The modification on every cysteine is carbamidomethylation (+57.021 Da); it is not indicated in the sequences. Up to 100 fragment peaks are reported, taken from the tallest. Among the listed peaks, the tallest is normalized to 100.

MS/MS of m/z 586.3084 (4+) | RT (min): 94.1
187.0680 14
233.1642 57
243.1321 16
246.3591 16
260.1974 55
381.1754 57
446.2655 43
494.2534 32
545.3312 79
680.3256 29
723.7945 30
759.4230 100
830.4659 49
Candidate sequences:
1. EIVSSFVEGAPPGELADVVADIK - 90%
Chemical formula: C105H168N24O36; Precursor error: -0.3 ppm; Share of listed intensity explained: 69%; Backbone bonds with an ion: 6 of 22; Protein match: F-actin-capping protein subunit alpha (SMACR_06334, A0A8S8ZZZ7); Position in protein: 6-28; Taxon: Sordaria macrospora; Observed mass: 2341.204 Da
Peaks accounted for:
260.1974: y2
446.2655: y4
545.3312: y5
759.4230: y7
830.4659: y8
243.1321: b2
381.1754: internal-PPGE

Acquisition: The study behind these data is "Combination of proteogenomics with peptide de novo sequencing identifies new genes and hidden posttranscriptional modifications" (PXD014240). In terms of species, the sample is from Sordaria macrospora. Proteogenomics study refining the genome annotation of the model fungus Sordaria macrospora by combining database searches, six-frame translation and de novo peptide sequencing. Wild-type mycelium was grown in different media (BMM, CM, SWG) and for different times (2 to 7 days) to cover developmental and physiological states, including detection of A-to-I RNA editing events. Sample conditions: strain: R19027 (wild type); genotype: wild type; genome: PRJNA391581; material: mycelium; time: 7 days; medium: BMM liquid medium; method: trypsin digestion, pH 8. The digesting enzyme was trypsin.